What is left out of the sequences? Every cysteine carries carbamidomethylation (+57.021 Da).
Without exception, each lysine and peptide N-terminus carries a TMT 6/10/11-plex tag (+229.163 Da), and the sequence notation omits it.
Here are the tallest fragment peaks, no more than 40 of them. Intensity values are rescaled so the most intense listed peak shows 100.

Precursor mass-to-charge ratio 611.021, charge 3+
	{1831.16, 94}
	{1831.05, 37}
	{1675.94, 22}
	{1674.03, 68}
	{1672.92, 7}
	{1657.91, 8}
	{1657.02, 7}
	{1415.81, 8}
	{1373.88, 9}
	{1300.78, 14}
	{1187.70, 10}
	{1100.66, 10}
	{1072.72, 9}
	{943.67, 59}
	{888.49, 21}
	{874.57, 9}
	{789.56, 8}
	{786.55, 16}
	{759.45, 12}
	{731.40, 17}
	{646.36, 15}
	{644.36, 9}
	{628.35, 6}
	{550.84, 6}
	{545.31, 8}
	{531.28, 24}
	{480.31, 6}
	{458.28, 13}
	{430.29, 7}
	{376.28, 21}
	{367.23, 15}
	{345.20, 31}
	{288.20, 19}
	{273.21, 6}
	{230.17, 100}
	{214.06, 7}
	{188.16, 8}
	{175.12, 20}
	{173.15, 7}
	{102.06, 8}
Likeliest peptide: WDLSPEQIKTR, probability 0.99
Formula: C77[13C]8H137N19[15N]2O23
Calculated mass: 1830.0405 Da
Backbone bonds with an ion: 6 of 10
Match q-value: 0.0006
Taxon: Homo sapiens
Measured neutral mass: 1830.041 Da
Residues whose order the peaks leave open: P5-E6, Q7-T10
Fragment matches: 230.17 cleaved tag; 1831.05 p; 531.28 b(2); 175.12 y(1); 731.40 b(4); 1300.78 y(9); 1100.66 y(7); 1187.70 y(8); 874.57 y(5); 644.36 b(3); 102.06 immonium E; 1415.81 y(10); 550.84 y(7)^2

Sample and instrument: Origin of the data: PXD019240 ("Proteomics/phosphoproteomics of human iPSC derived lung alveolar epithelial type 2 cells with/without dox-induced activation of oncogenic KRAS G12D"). The sample is from Homo sapiens. The sample: strain: iPSC line with NKX2-1 GFP and SFTPC tdTomato reporters; material: iPSC-derived alveolar epithelial type 2 cells; genotype: doxycycline-inducible KRAS G12D in AAVS1; extract: whole proteome; tmt mix: doxycycline vs vehicle. The sample was digested using trypsin. Spectra from Q Exactive HF-X. Peaks come from MaxQuant's processed lists, in which most multiply charged fragments are given as 1+.